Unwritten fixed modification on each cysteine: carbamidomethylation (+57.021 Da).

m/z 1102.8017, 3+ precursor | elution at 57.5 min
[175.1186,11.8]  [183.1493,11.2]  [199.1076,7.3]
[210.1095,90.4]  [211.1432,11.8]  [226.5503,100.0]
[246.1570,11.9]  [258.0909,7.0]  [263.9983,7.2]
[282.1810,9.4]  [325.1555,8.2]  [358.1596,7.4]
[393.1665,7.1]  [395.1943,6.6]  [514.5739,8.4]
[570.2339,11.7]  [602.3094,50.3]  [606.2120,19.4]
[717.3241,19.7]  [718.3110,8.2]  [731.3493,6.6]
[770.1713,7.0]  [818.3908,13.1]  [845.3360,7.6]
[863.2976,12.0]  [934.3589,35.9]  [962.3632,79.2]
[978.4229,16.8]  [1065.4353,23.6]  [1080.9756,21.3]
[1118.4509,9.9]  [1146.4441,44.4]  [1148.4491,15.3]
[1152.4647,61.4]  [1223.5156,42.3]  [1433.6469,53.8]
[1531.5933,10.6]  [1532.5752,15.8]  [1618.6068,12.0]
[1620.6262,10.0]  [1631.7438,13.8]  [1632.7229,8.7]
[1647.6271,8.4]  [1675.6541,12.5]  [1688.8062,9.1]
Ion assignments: 175.1186 -> y1, 246.1570 -> y2, 602.3094 -> y5, 731.3493 -> y6, 818.3908 -> y7, 978.4229 -> y8, 1065.4353 -> y9, 1152.4647 -> y10, 1223.5156 -> y11, 1433.6469 -> y13, 717.3241 -> y13 2+, 1631.7438 -> y15, 1688.8062 -> y16, 1080.9756 -> y21 2+, 606.2120 -> b4, 863.2976 -> b6, 962.3632 -> b7, 1146.4441 -> b9, 1531.5933 -> b13, 1618.6068 -> b14, 1675.6541 -> b15, 1118.4509 -> a9, 183.1493 -> int PL-CO, 199.1076 -> int PT, 211.1432 -> int PL, 258.0909 -> int PC, 282.1810 -> int PLA, 570.2339 -> int PSPCGA
ID: (+42.01)-SCCRPCVPSPCGASGPTPLASSCSEPCVAR - 99%
Modified residues: acetylation on the N-terminus; Formula: C130H212N42O47S6; Theoretical neutral mass: 3305.3814 Da; Precursor mass error: +0.6 ppm; Explained intensity: 64%; Backbone bonds with an ion: 17 of 29; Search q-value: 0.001; Measured neutral mass: 3305.383 Da

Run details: Enzyme: trypsin. How were the spectra acquired? On Orbitrap Exploris 480, using HCD.